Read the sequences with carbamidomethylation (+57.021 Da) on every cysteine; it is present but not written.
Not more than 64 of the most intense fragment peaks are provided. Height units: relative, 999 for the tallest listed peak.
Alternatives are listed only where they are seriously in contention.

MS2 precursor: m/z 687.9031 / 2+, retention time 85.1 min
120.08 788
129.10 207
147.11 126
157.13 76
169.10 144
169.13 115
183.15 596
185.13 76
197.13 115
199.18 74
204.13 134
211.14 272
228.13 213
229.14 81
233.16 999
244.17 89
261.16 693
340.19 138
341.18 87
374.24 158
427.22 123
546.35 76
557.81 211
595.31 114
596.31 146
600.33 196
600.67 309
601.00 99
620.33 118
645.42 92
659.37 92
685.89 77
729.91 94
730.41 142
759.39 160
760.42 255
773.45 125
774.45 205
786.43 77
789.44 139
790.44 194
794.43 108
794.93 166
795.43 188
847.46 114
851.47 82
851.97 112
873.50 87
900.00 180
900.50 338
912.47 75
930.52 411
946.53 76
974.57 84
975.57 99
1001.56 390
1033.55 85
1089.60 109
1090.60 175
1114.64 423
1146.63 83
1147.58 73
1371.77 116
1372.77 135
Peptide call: FLLAGLTTAAATPK
P(correct): 0.99
Chemical formula: C64H107N15O18
Precursor mass error: -0.1 ppm
Backbone bonds with an ion: 8 of 13
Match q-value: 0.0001
Measured neutral mass: 1373.792 Da
Order taken from the database: F1-L2, T8-T12
Identified fragments: imm(F) = 120.08 | y1-H2O+ = 129.10 | y1+ = 147.11 | a2+ = 233.16 | y2+ = 244.17 | b2+ = 261.16 | int AATP = 341.18 | b3+ = 374.24 | y7+ = 659.37 | y8+ = 760.42 | y9+ = 873.50 | y10+ = 930.52 | y11+ = 1001.56 | y12+ = 1114.64

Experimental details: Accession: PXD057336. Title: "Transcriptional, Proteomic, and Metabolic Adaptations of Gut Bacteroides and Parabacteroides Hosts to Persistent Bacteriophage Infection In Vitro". Proteins were subjected to digestion with trypsin. Spectra from Orbitrap Exploris 480, fragmentation method HCD.